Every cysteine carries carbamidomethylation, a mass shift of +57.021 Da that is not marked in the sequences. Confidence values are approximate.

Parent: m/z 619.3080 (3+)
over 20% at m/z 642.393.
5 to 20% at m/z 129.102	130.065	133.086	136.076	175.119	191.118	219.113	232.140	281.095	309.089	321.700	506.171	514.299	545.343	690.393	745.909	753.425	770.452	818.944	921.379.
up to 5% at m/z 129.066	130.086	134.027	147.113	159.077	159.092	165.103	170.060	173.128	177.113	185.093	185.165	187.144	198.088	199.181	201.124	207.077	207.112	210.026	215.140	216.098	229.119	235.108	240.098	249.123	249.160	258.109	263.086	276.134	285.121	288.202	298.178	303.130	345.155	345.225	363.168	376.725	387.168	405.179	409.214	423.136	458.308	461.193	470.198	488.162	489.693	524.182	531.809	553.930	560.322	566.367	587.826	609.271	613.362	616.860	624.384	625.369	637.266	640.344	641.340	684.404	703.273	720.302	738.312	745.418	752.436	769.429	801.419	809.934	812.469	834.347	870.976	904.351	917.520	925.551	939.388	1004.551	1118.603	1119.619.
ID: CFN[Deamidated]TLTNSFQPSLLGR (likely, 80%); else none of these (unlikely, 20%)
Observed mass: 1854.902 Da
Annotation:
  175.12 y1
  232.14 y2
  345.23 y3
  458.31 y4
  545.34 y5
  642.39 y6
  321.70 y6²⁺
  770.45 y7
  917.52 y8
  1004.55 y9
  1118.60 y10
  423.14 b3
  524.18 b4
  637.27 b5
  738.31 b6
  939.39 b8
  624.38 y6-H2O
  625.37 y6-NH3
  752.44 y7-H2O
  753.43 y7-NH3
  376.73 y7-H2O²⁺
  506.17 b4-H2O
  720.30 b6-H2O
  834.35 b7-H2O
  921.38 b8-H2O
  609.27 a5
  173.13 internal SL-CO
  185.09 internal PS
  187.14 internal TL-CO
  198.09 internal TN-H2O
  201.12 internal SL
  207.11 internal SF-CO
  215.14 internal TL
  216.10 internal TN
  235.11 internal SF
  276.13 internal FQ
  285.12 internal TNS-H2O
  298.18 internal PSL
  303.13 internal TNS
  345.16 internal SFQ-H2O
  363.17 internal SFQ

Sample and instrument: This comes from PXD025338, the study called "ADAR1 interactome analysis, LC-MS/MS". Sample organism: Homo sapiens. Sample details: strain: HEK-293T; material: cells. Proteolysis was carried out with trypsin. Instrument: Q Exactive, HCD.